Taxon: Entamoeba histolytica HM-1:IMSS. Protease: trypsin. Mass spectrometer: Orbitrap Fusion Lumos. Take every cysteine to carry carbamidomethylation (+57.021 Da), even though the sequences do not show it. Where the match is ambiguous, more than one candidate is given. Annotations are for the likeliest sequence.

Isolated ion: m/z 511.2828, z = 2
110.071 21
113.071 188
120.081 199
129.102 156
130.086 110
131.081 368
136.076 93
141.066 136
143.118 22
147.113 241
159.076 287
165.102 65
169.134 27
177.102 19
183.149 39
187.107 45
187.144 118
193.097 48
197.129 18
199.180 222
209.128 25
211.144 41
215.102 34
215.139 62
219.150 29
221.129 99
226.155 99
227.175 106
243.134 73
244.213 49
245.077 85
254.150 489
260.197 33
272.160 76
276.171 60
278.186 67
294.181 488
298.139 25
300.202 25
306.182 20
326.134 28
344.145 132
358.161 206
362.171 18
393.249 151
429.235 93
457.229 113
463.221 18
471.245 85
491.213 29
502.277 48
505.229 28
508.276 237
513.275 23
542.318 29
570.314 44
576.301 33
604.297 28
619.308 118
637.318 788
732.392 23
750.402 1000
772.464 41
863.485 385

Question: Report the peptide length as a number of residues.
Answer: It has 9 residues.

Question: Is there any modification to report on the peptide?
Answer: No, none to report.

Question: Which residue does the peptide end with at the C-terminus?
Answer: That is lysine (K).

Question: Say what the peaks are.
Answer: 147.113 [y1 +K], 294.181 [y2 +F], 393.249 [y3 +V], 508.276 [y4 +D], 637.318 [y5 +E], 750.402 [y6 +L], 863.485 [y7 +L], 159.076 [b2 +GT], 272.160 [b3 +L], 129.102 [y1-H2O], 130.086 [y1-NH3], 276.171 [y2-H2O], 619.308 [y5-H2O], 732.392 [y6-H2O], 141.066 [b2-H2O], 254.150 [b3-H2O], 131.081 [a2], 502.277 [p-H2O++], 187.107 [internal-DV-CO], 187.144 [internal-TL-CO], 197.129 [internal-TL-H2O], 199.180 [internal-LL-CO], 215.102 [internal-DV], 215.139 [internal-TL], 227.175 [internal-LL], 243.134 [internal-LE], 245.077 [internal-ED], 326.134 [internal-EDV-H2O], 344.145 [internal-EDV], 358.161 [internal-LED], 362.171 [internal-DVF], 457.229 [internal-LEDV], 471.245 [internal-LLED], 491.213 [internal-EDVF], 120.081 [Imm-F]

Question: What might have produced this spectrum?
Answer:
1) GTLLEDVFK - 0.99